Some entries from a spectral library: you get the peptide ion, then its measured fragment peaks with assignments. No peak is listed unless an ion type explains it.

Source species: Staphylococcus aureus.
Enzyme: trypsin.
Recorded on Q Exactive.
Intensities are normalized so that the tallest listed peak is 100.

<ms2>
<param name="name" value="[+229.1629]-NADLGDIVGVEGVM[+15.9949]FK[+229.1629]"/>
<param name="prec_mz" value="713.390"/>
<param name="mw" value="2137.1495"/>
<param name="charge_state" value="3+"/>
<mz>102.055 157.097 187.071 201.123 229.118 230.170 256.165 270.181 286.139 304.132 343.161 344.212 376.275 415.250 523.343 530.276 606.380 643.360 670.378 700.381 705.448 762.469 769.447 797.398 815.408 826.468 891.512 900.497 910.482 928.492 937.500 955.510 990.580 999.565 1027.560 1047.602 1066.573 1084.582 1111.599 1146.671 1183.651 1312.693 1369.715</mz>
<ab>1.4 8.8 2.0 1.9 2.3 8.7 1.1 1.1 6.3 1.8 1.5 3.3 22.9 3.0 30.1 22.3 28.2 9.7 18.3 6.3 5.5 20.6 3.1 2.3 100.0 9.9 11.5 3.8 1.6 39.7 1.4 5.7 1.7 1.1 13.2 6.7 1.1 20.4 2.7 1.2 2.8 1.3 1.0</ab>
<label>"immonium E" "internal VG" "internal AD" "internal DL-CO" "internal DL" "whole tag" "internal VGV" "internal IVG" "internal DLG" "internal GVM[+15.9949]" "internal GVEG" "b1" "y1" "b2" "y2" "b3" "y3-CH4SO" "b4" "y3" "b5" "y4-CH4SO" "y5-CH4SO" "y4" "b6-H2O" "b6" "y5" "y6-CH4SO" "a7" "b7-H2O" "b7" "y6-H2O" "y6" "y7-CH4SO" "a8" "b8" "y8-CH4SO" "b9-H2O" "b9" "y8" "y9-CH4SO" "b10" "b11" "b12"</label>
</ms2>
Estimated confidence: confident

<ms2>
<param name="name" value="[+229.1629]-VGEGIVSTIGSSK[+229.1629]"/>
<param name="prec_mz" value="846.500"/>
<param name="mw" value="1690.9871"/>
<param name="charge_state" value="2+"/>
<mz>230.170 244.093 301.243 329.238 357.176 376.275 386.259 463.307 487.307 515.302 544.329 550.339 572.323 607.361 657.412 685.407 720.444 756.482 784.476 821.492 843.513 853.496 871.508 890.514 908.524 944.561 954.544 972.555 989.583 1007.592 1057.644 1067.629 1085.639 1120.676 1142.662 1177.698 1201.698 1229.693 1288.728 1298.711 1306.739 1316.724 1345.751 1363.761</mz>
<ab>100.0 2.1 33.3 42.5 1.9 24.4 14.3 21.0 13.3 40.0 1.9 16.6 38.0 57.0 33.5 50.2 22.6 6.1 37.5 21.2 1.9 4.4 19.2 4.3 49.9 3.8 13.4 18.1 2.1 35.4 3.1 8.5 13.0 5.8 8.4 20.6 2.4 6.6 2.4 2.1 4.4 3.8 2.3 30.0</ab>
<label>"whole tag" "internal GEG" "a1" "b1" "internal GEGI" "y1" "b2" "y2" "a3" "b3" "a4" "y3" "b4" "y4" "a5" "b5" "y5" "a6" "b6" "y6" "a7" "b7-H2O" "b7" "y7-H2O" "y7" "a8" "b8-H2O" "b8" "y8-H2O" "y8" "a9" "b9-H2O" "b9" "y9" "b10" "y10" "a11" "b11" "y11-H2O" "b12-H2O" "y11" "b12" "y12-H2O" "y12"</label>
</ms2>
Estimated confidence: confident

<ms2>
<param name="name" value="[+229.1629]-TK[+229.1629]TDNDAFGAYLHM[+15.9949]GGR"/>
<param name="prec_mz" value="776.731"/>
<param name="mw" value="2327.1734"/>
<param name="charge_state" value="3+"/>
<mz>110.071 112.087 120.081 136.076 175.119 230.170 289.161 331.217 372.198 436.197 509.258 573.255 686.340 688.475 789.523 849.403 904.549 913.463 1018.593 1124.531 1131.569 1133.620 1176.663 1195.569 1204.656 1323.730 1351.724 1360.638 1408.747 1614.851 1642.846 1755.931</mz>
<ab>24.9 2.7 5.0 6.8 7.2 21.8 8.1 3.6 10.6 2.7 17.0 7.0 3.8 3.9 2.9 3.5 55.9 22.9 6.2 2.7 19.8 100.0 6.9 3.2 32.0 11.6 15.5 10.0 26.9 7.2 20.3 9.7</ab>
<label>"immonium H" "immonium R-NH3" "immonium F" "immonium Y" "y1" "whole tag" "y3" "b1" "y4-CH4SO" "y4" "y5-CH4SO" "y5" "y6" "b2" "b3" "y7" "b4" "y9-CH4SO" "b5" "y10" "y11-CH4SO" "b6" "a7" "y11" "b7" "a8" "b8" "y13-CH4SO" "b9" "a11" "b11" "b12"</label>
</ms2>
Estimated confidence: confident